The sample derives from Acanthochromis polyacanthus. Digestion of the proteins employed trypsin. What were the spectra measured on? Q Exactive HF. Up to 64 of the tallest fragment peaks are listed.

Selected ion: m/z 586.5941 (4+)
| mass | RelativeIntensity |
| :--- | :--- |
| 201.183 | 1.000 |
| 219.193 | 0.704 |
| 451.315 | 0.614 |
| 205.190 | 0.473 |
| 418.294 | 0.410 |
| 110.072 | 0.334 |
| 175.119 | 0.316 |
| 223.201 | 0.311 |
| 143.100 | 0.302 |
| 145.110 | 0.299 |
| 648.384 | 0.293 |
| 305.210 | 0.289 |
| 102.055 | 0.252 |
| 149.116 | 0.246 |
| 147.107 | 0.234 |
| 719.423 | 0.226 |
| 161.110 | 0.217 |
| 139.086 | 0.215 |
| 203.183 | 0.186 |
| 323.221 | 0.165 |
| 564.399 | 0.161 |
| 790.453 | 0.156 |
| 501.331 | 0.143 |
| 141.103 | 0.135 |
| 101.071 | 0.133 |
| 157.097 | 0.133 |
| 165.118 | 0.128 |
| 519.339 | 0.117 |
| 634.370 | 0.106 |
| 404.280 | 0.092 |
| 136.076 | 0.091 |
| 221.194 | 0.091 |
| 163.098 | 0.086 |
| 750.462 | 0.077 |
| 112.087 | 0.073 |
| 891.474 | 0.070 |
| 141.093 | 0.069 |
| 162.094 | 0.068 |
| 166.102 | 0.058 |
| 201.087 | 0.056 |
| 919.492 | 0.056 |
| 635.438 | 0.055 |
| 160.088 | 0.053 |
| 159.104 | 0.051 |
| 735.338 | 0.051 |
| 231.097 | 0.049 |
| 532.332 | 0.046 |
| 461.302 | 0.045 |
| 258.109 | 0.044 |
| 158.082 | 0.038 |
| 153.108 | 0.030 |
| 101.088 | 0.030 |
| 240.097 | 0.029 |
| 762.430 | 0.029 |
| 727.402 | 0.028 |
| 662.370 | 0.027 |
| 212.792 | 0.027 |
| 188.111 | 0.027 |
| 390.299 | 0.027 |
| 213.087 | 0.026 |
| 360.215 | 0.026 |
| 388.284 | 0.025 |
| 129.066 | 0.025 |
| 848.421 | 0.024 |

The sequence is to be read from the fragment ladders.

Precursor (4+) at m/z 586.5941: neutral mass 2342.347 Da.

The y series is read from the C-terminus and starts from water plus a proton (19.018):
y1 451.315: +432.297 = K(+304.21)
y2 564.399: +113.084 = L/I
y3 635.438: +71.039 = A
y4 750.462: +115.024 = D
From the final y ion to the whole peptide (MH+): 1592.89 = a stretch of undetermined residues

b ladder from the N-terminus, baseline proton = 1.007:
b1 418.294: +417.287 = L/I with the terminal +304.21
b2 519.339: +101.045 = T
b3 648.384: +129.045 = E
b4 719.423: +71.039 = A
b5 790.453: +71.030 = A
b6 919.492: +129.039 = E

The complement of y 750.462 lies 674.41 from b 919.492: a stretch of undetermined residues

Combined: (itraq8)-LTEAAE<gap 674.41>DALK(itraq8). These steps give only the mass of each gap. L is written for L/I.

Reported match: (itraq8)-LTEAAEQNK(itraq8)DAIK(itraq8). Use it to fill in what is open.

QNK(itraq8) accounts for the 674.41 gap (calc. 674.402).
The whole peptide comes to 2342.357 Da, against 2342.347 measured.

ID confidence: 0.99
Matched peaks: 101.071 Imm-Q | 102.055 Imm-E | 305.210 cleaved tag | 390.299 a1 | 418.294 b1 | 451.315 y1 | 501.331 b2-H2O | 519.339 b2 | 564.399 y2 | 635.438 y3 | 648.384 b3 | 662.370 NK(itraq8)D internal | 719.423 b4 | 750.462 y4 | 790.453 b5 | 919.492 b6